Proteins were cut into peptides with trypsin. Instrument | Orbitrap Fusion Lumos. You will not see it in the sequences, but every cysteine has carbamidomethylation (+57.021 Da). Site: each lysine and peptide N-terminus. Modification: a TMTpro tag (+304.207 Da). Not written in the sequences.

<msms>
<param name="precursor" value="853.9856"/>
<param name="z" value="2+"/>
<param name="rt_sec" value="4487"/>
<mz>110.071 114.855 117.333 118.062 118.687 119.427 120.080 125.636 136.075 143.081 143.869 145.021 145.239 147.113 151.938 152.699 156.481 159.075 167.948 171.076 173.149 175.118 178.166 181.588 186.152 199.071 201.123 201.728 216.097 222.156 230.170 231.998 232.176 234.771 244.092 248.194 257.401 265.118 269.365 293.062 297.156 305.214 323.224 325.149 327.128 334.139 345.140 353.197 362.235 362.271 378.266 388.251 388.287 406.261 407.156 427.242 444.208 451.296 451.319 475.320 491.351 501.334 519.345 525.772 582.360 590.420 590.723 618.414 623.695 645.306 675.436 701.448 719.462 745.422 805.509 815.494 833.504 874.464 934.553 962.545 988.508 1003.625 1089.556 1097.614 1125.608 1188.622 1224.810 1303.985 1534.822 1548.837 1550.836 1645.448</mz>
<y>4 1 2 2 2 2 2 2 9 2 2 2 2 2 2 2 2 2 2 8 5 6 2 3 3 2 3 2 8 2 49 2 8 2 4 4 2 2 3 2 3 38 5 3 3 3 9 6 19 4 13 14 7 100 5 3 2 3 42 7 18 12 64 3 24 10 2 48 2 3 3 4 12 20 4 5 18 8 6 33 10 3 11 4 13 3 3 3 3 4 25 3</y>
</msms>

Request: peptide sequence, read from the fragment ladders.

The precursor at m/z 853.9856 with charge 2+ has a neutral mass of 1705.957 Da.

Reading the y ions from the C-terminus, with water plus a proton (19.018) as the start:
y1 451.319: +432.301 = K(+304.21)
y2 582.360: +131.041 = M
y3 745.422: +163.062 = Y
y4 874.464: +129.042 = E
y5 988.508: +114.044 = N
y6 1089.556: +101.048 = T
y7 1188.622: +99.066 = V
From the last y ion to the intact peptide (MH+): 518.34 = tentatively L/I + T, after taking off the terminal +304.21, order unknown

We read the b series from the N-terminus, starting from a proton (1.007):
b1 406.261: +405.254 = T with the terminal +304.21
b2 519.345: +113.084 = L/I
b3 618.414: +99.069 = V
b4 719.462: +101.048 = T
b5 833.504: +114.042 = N
b6 962.545: +129.041 = E
b7 1125.608: +163.063 = Y
From: last b ion; to: whole peptide (MH+ - H2O); difference: 563.35 = tentatively K(+304.21) + M, order unknown

The peptide assignment is TIVTNEYMK, for which the calculated mass is 1705.957 Da. Caveat: nothing in these steps tells L from I.

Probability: 99%
Fragment ions: 136.08 -> imm. Y, 201.12 -> internal VT, 216.10 -> internal TN, 244.09 -> internal NE, 305.21 -> tag ion, 327.13 -> internal TNE-H2O, 345.14 -> internal TNE, 378.27 -> a(1), 406.26 -> b(1), 407.16 -> internal NEY, 444.21 -> internal VTNE, 451.32 -> y(1), 491.35 -> a(2), 501.33 -> b(2)-H2O, 519.35 -> b(2), 582.36 -> y(2), 590.42 -> a(3), 618.41 -> b(3), 701.45 -> b(4)-H2O, 719.46 -> b(4), 745.42 -> y(3), 805.51 -> a(5), 815.49 -> b(5)-H2O, 833.50 -> b(5), 874.46 -> y(4), 934.55 -> a(6), 962.55 -> b(6), 988.51 -> y(5), 1089.56 -> y(6), 1097.61 -> a(7), 1125.61 -> b(7), 1188.62 -> y(7)